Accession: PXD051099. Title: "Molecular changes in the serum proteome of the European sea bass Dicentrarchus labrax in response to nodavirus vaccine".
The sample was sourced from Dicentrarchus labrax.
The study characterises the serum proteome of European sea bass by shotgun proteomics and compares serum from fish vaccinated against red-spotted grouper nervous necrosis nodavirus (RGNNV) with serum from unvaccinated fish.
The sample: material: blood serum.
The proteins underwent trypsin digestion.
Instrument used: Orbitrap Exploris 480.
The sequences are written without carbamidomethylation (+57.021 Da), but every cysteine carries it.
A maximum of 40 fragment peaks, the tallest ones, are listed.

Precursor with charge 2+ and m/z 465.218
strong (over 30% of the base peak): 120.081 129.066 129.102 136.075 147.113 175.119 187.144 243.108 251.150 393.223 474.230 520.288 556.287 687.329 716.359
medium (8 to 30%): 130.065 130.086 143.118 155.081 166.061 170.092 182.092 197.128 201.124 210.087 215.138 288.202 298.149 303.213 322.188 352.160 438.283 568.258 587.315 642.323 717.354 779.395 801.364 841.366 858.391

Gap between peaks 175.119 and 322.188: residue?
The step is 147.069; phenylalanine (F) has residue mass 147.068 and matches it.

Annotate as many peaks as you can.
120.08 = imm F; 129.07 = b2; 136.08 = imm Y; 175.12 = y1; 243.11 = b3; 322.19 = y2; 393.22 = y3; 556.29 = y4; 687.33 = y5; 801.36 = y6; 841.37 = y7-NH3; 858.39 = y7

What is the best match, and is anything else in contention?
AGNMYAFR (0.99)

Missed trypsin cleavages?
No missed sites.